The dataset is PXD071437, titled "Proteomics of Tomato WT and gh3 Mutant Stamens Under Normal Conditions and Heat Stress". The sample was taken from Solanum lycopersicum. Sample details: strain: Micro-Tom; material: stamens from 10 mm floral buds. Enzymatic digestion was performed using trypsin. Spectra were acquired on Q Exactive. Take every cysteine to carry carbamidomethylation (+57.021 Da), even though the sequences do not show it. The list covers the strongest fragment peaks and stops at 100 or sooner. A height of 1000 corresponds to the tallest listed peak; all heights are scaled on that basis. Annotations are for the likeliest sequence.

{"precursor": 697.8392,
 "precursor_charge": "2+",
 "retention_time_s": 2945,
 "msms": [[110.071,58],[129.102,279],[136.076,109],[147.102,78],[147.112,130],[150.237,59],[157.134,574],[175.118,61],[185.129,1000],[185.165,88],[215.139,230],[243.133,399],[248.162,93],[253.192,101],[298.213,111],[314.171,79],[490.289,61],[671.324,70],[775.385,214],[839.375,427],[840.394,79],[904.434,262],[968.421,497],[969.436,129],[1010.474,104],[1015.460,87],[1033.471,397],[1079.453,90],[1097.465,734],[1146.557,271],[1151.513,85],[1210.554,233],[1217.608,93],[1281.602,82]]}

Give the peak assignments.
y1 +K at 147.112, y2 +T at 248.162, y4 +EL at 490.289, y7 +SM(ox)D at 839.375, y8 +E at 968.421, y9 +E at 1097.465, y10 +I at 1210.554, y11 +A at 1281.602, b2 +IA at 185.129, b3 +I at 298.213, y1-H2O at 129.102, y7-CH4SO at 775.385, y9-CH4SO at 1033.471, y9-H2O at 1079.453, y10-CH4SO at 1146.557, a2 at 157.134, internal LT at 215.139, internal IE at 243.133, internal AIE at 314.171

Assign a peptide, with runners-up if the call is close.
#1 IAIEESM(ox)DELTK (confidence 0.99)

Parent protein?
acetyl-CoA carboxytransferase (LOC101256513, A0A3Q7HZ02), residues 378 to 389.

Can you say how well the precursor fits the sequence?
The calculated value is m/z 697.8396, and the resulting error is -0.6 ppm.

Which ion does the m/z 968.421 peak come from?
The ion y8 accounts for m/z 968.421: the last 8 residues (ESMDELTK), charge 1+.